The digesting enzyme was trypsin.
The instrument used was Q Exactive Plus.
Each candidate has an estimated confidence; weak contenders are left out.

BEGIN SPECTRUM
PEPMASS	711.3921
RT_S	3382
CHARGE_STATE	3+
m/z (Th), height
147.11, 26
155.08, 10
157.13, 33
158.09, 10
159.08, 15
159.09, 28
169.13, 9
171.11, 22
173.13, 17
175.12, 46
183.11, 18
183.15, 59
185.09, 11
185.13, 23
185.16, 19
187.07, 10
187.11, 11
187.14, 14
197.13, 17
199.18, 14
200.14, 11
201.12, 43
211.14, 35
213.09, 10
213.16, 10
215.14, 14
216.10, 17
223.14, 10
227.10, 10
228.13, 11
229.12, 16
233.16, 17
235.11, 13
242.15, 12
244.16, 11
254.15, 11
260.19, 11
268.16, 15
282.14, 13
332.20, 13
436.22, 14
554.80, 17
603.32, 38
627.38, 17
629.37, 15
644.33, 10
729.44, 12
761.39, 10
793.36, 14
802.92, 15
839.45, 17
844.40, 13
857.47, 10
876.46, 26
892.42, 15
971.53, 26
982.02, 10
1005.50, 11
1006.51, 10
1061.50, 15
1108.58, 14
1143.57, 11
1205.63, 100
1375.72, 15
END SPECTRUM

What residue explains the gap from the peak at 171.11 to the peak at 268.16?
The residue matching the gap of 97.05 is proline (P), residue mass 97.05.

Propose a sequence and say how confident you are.
[Carbamidomethyl]-IPIFSAAGLPHNEVAAQIAR
Estimated confidence: fairly high
Other candidates: -

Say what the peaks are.
158.09 (y1-NH3+); 171.11 (b1+); 175.12 (y1+); 242.15 (AGL internal); 268.16 (b2+); 554.80 (y10++); 603.32 (y11++); 629.37 (y6+); 802.92 (y16++); 839.45 (y8-H2O+); 857.47 (y8+); 876.46 (y17++); 971.53 (y9+); 1108.58 (y10+); 1205.63 (y11+); 1375.72 (y13+)

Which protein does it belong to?
Vacuolar proton pump subunit B (PHATRDRAFT_24978, B7FQQ8), residues 175 to 194.

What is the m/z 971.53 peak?
The annotation at m/z 971.53 is y9+, which stands for the last 9 residues (NEVAAQIAR), charge 1+.

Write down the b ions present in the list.
b1 and b2.